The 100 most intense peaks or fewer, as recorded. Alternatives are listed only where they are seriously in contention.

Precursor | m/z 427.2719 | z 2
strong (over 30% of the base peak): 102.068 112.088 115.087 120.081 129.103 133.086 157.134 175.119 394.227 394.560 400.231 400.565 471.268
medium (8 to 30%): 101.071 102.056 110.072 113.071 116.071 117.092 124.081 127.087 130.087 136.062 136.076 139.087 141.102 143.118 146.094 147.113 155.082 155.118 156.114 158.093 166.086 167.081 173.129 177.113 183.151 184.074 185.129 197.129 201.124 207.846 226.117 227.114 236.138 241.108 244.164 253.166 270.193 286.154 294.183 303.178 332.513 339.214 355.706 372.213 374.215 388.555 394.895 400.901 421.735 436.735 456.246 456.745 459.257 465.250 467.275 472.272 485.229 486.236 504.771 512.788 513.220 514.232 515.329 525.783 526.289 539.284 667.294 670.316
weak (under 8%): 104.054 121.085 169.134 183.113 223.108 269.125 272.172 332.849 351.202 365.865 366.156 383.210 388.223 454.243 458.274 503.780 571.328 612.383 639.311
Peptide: LAGRAPIR (moderate, 70%)
Observed mass: 852.529 Da
Interpreted peaks: 112.088: immonium R-NH3, 157.134: a2, 158.093: y1-NH3, 175.119: y1, 185.129: b2, 270.193: y2-H2O, 612.383: y5

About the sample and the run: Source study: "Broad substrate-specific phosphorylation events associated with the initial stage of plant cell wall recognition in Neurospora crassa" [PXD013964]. The sample was sourced from Neurospora crassa. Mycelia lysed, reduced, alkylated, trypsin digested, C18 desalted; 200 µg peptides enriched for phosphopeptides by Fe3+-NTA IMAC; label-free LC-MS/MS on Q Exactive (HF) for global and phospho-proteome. Conditions of this sample: strain: FGSC 2489; genotype: wild type; medium: Vogel's salts, pre-grown on 2% sucrose; treatment: glucomannodextrins; dose: 2 mM; time: 2 minute; extract: IMAC phosphopeptide enrichment. Proteins were subjected to digestion with trypsin.